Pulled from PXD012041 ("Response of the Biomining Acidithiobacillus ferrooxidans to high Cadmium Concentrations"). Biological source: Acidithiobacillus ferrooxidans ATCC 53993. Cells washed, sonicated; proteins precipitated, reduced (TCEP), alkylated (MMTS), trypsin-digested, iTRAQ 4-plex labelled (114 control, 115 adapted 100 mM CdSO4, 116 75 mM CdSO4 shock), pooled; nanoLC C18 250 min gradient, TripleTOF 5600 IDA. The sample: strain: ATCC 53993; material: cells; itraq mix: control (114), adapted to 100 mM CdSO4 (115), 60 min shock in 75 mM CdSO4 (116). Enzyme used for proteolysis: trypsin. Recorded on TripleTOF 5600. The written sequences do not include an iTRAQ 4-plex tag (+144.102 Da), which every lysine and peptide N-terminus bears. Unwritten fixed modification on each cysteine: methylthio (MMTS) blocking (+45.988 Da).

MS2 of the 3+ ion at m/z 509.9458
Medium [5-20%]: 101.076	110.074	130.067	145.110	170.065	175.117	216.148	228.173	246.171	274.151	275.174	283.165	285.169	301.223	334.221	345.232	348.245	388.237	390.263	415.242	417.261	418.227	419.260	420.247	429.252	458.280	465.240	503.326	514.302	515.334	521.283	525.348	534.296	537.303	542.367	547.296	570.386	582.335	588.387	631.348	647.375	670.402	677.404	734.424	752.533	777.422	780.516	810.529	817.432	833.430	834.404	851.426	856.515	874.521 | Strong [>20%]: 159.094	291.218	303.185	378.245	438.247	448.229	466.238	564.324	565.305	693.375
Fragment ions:
  291.218 y1
  378.245 y2
  564.324 y3
  677.404 y4
  734.424 y5
  216.148 b1
  466.238 b3
  565.305 b4
  693.375 b5
  851.426 b7
  274.151 y3-NH3²⁺
  285.169 b2-H2O
  448.229 b3-H2O
  547.296 b4-H2O
  833.430 b7-H2O
  834.404 b7-NH3
  438.247 a3
  159.094 immonium W
  145.110 intact tag
Proposed sequence: ASYVQTGIWSK (almost certain, 99%)
Elemental formula: C65[13C]6H110N16[15N]2O19; Theoretical neutral mass: 1526.8337 Da; Precursor mass error: -11.8 ppm; Backbone bonds with an ion: 9 of 10; Source protein: Phosphoserine aminotransferase (serC, B5EPR5); Residues: 95-105; Measured neutral mass: 1526.816 Da; Order not shown by the fragments: S2-Y3